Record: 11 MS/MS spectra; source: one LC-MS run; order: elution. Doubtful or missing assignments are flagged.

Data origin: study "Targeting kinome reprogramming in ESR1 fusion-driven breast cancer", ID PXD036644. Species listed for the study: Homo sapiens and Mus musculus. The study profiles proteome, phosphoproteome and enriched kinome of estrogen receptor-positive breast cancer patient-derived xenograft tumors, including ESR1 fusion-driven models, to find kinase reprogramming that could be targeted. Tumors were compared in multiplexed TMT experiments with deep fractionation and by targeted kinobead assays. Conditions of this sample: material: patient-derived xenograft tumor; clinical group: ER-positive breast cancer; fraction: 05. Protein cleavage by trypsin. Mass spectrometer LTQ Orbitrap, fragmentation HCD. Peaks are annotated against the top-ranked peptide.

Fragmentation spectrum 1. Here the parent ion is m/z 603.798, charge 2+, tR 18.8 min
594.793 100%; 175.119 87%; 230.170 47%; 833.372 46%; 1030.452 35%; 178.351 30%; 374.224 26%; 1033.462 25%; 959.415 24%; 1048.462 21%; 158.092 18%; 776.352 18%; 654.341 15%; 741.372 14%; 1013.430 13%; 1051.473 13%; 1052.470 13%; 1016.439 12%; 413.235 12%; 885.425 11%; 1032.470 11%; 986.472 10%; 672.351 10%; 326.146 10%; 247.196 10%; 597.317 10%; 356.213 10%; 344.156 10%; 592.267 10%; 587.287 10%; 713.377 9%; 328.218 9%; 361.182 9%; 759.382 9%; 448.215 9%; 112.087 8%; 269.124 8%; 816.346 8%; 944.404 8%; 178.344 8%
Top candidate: no peptide assigned

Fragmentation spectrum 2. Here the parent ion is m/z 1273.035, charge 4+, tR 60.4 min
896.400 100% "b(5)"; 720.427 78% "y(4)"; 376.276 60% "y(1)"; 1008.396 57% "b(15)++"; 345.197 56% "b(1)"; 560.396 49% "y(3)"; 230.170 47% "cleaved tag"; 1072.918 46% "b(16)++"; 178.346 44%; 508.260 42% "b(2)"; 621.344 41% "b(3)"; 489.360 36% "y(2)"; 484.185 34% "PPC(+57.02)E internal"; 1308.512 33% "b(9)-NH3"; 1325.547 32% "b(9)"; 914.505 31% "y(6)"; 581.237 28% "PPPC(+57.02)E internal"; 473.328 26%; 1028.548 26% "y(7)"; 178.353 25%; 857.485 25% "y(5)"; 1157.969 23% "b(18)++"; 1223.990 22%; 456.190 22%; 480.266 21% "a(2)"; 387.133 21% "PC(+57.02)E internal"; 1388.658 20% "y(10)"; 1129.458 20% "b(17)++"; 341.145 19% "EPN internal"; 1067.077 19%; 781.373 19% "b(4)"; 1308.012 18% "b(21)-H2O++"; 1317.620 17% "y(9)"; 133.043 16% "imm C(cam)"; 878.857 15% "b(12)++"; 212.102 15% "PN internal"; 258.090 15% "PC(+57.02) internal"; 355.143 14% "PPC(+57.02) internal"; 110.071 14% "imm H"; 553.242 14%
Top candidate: (+229.16)-DYLC(+57.02)DGQEDC(+57.02)RDGSDELGC(+57.02)ASPPPC(+57.02)EPNEFAC(+57.02)ENGHC(+57.02)ALK(+229.16) picked at isotope +1 (0.80) or (+229.16)-DYLC(+57.02)DGQEDC(+57.02)RDGSDELGC(+57.02)ASPPPC(+57.02)EPN(+0.98)EFAC(+57.02)ENGHC(+57.02)ALK(+229.16) (0.15)
The extra dalton could be deamidation or an isotope peak.
From protein: Basement membrane-specific heparan sulfate proteoglycan core protein (Hspg2, Q05793)

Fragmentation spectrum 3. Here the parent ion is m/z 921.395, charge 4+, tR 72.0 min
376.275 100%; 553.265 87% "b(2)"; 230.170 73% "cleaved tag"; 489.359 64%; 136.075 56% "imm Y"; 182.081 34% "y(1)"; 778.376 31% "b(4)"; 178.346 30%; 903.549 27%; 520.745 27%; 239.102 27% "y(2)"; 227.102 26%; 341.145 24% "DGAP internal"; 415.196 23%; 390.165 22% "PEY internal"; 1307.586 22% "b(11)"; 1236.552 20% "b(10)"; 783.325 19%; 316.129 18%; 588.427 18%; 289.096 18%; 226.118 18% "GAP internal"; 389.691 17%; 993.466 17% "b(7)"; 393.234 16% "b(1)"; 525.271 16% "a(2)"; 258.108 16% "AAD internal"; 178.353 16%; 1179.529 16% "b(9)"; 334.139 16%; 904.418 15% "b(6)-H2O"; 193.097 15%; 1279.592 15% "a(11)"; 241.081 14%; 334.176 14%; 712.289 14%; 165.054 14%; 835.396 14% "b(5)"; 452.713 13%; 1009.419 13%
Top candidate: (+229.16)-YC(+57.02)PQGSAADGAPAGDGQGEAPEYLAYC(+57.02)QEEAGY picked at isotope +1 (0.90)
Chemical formula: C154[13C]4H226N39[15N]O58S2; Bonds covered: 10 of 32; From protein: Calponin-2 (Cnn2, Q08093)

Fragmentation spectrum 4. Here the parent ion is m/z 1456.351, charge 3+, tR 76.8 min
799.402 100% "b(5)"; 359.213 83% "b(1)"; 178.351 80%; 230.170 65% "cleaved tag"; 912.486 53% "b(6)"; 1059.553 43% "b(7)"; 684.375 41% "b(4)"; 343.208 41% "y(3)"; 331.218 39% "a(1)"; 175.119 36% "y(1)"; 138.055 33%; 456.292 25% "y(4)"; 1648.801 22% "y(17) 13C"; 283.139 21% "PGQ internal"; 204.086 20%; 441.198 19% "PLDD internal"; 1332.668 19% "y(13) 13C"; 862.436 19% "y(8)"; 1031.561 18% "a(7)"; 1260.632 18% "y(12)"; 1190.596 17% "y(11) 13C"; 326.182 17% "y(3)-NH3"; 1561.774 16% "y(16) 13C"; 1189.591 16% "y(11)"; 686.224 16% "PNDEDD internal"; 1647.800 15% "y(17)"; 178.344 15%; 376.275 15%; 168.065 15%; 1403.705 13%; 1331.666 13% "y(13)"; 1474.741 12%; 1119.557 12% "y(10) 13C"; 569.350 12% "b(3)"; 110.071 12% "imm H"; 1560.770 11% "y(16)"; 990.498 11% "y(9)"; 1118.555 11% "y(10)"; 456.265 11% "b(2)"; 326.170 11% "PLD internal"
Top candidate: (+229.16)-EPLDDLFPNDEDDPGQGIQQQHSSAAAAAQQGGYEIPAR picked at isotope +2 (0.55) or (+229.16)-EPLDDLFPN(+0.98)DEDDPGQGIQQQHSSAAAAAQQGGYEIPAR picked at isotope +1 (0.15)
The extra dalton could be deamidation or an isotope peak.

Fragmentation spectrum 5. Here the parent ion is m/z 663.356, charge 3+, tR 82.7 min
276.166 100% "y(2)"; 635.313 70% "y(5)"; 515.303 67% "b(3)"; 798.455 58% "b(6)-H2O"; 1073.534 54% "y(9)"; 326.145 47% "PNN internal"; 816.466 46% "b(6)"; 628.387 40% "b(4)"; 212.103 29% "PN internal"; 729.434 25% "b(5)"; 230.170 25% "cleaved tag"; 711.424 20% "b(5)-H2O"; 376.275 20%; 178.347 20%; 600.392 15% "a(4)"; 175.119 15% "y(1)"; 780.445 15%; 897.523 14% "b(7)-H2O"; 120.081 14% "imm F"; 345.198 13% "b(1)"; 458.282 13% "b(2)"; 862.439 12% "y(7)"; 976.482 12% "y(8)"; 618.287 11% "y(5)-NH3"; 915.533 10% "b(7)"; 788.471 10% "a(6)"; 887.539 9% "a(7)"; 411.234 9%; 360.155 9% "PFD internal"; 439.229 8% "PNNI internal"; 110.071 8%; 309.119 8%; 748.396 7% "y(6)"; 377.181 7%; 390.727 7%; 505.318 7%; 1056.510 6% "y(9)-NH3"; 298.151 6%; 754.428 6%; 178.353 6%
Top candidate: (+229.16)-DLGLTSVPNNIPFDTR (0.99)
Chemical formula: C85[13C]4H143N22[15N]O28; Bonds covered: 13 of 15; From protein: Asporin (Aspn, Q99MQ4)

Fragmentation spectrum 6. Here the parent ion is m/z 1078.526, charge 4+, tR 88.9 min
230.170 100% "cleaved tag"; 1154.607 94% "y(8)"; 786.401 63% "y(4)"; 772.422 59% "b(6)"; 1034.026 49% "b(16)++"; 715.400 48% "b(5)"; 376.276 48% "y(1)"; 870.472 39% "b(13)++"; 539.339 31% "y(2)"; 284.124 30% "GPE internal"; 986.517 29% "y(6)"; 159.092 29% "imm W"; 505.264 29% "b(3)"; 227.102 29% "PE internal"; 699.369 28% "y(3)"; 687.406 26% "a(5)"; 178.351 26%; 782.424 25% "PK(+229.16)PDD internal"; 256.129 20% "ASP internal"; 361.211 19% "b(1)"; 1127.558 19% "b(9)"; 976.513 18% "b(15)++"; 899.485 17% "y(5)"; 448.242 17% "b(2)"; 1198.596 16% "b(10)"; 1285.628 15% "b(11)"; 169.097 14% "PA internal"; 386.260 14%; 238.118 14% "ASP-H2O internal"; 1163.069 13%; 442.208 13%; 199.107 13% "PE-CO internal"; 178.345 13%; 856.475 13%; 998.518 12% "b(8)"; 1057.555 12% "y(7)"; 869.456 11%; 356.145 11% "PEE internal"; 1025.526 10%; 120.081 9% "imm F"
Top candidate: (+229.16)-MSGPLGPEEASPK(+229.16)PDDPC(+57.02)PEGWQSFPASLSC(+57.02)YK(+229.16) picked at isotope +2 (0.98)
Chemical formula: C182[13C]12H293N42[15N]3O59S3; Bonds covered: 20 of 32; From protein: Lymphocyte antigen 75 (LY75, O60449)

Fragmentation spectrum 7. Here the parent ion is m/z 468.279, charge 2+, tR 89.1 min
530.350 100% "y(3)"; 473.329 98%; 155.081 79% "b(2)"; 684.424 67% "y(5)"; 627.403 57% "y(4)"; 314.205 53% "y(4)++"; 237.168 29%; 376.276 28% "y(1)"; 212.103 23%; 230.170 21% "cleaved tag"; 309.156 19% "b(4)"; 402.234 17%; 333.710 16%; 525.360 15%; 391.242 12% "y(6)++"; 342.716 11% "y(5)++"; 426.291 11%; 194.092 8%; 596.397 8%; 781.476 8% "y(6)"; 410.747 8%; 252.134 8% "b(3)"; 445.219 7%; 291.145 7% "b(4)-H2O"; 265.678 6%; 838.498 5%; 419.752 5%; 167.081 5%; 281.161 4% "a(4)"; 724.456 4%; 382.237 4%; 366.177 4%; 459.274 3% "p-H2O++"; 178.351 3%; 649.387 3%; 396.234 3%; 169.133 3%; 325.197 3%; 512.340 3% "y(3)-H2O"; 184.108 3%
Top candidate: GPPGPPGK(+229.16) (0.85) or GPPGPGPK(+229.16) (0.10)
The order of two neighbouring residues is in doubt.
Chemical formula: C40[13C]4H71N10[15N]O11; Bonds covered: 5 of 7

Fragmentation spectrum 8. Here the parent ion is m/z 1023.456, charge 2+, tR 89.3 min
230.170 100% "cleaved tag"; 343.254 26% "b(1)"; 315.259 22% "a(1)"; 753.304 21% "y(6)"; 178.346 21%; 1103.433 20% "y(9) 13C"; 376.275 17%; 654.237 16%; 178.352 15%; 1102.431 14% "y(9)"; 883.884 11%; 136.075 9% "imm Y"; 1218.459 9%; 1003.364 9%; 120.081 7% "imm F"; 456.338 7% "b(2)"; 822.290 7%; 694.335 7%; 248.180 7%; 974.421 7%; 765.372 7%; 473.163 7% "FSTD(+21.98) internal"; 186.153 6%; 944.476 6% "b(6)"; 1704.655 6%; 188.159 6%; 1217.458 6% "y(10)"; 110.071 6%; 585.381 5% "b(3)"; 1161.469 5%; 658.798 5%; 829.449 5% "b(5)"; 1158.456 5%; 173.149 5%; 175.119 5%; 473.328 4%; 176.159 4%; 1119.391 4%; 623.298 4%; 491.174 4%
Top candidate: (+229.16)-IIEEDDAYDFSTDYV, carrying a sodium ion in place of a proton (+21.982 Da) at an undetermined site (0.40)

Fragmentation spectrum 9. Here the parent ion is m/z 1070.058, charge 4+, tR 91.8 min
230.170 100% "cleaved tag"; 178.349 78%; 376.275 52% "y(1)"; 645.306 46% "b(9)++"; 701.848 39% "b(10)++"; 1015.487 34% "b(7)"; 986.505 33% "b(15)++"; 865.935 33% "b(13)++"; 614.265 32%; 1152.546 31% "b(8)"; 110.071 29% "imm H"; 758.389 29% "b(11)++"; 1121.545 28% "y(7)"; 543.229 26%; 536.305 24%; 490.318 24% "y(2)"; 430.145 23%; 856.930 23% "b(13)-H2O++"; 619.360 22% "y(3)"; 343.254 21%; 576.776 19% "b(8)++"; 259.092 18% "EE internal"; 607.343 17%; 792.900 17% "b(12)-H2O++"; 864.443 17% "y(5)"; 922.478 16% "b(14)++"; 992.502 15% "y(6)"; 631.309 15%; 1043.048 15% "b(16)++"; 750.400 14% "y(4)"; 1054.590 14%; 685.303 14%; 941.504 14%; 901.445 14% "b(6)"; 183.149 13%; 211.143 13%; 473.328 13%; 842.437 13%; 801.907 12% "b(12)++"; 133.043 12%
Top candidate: (+229.16)-GNLEEENHHLLSQIQLLSQQNQM(+15.99)LLEQNMENK(+229.16) (0.90)
Chemical formula: C175[13C]8H300N50[15N]2O61S2; Bonds covered: 18 of 31; From protein: Protein Daple (CCDC88C, Q9P219)

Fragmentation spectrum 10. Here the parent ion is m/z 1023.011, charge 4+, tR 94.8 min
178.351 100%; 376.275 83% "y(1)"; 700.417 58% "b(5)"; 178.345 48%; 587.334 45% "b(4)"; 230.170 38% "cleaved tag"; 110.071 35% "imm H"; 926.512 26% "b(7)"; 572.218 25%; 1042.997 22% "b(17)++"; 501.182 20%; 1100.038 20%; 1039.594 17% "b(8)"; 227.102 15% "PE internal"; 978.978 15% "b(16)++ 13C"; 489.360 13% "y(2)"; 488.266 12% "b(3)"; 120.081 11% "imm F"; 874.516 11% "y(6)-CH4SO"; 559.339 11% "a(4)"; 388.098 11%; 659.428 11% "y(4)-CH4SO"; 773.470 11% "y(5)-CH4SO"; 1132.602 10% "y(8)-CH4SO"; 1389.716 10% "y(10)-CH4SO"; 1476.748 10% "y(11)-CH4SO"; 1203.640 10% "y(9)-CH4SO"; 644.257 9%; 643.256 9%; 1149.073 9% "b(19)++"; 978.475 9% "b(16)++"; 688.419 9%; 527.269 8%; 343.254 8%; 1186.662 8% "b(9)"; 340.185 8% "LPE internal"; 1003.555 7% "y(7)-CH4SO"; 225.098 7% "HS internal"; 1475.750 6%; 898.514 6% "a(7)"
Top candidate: (+229.16)-SNGVLPELFQC(+57.02)HGTADELVLHSWAEETNSM(+15.99)LK(+229.16) picked at isotope +2 (0.60) or (+229.16)-SNGVLPELFQC(+57.02)HGTADELVLHSW(+15.99)AEETNSMLK(+229.16) picked at isotope +2 (0.15) or (+229.16)-SNGVLPELFQC(+57.02)HGTADELVLH(+15.99)SWAEETNSMLK(+229.16) picked at isotope +2 (0.05)
These differ only in where the modification sits.
From protein: Lysophospholipase-like protein 1 (LYPLAL1, Q5VWZ2)

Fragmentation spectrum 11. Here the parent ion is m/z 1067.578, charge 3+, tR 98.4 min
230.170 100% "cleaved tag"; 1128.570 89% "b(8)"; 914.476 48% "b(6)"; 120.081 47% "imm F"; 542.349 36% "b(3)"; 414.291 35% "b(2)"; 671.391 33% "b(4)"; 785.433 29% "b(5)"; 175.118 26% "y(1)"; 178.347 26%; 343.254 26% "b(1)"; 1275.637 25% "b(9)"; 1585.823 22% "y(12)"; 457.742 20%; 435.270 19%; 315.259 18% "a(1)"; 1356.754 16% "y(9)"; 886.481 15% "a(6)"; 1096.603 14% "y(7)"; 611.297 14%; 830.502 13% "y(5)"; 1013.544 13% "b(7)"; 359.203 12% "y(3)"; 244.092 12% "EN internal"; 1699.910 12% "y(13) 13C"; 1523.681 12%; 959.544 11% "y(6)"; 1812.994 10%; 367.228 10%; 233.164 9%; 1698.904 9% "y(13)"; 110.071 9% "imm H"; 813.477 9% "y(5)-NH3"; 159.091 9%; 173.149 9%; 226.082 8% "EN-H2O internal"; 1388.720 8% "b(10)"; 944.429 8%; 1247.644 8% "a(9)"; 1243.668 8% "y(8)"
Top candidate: (+229.16)-LAQENEVDFILLGGDLFHENK(+229.16)PSR picked at isotope +1 (0.99)
Chemical formula: C138[13C]8H229N35[15N]2O43; Bonds covered: 19 of 23; From protein: Double-strand break repair protein MRE11 (MRE11, P49959)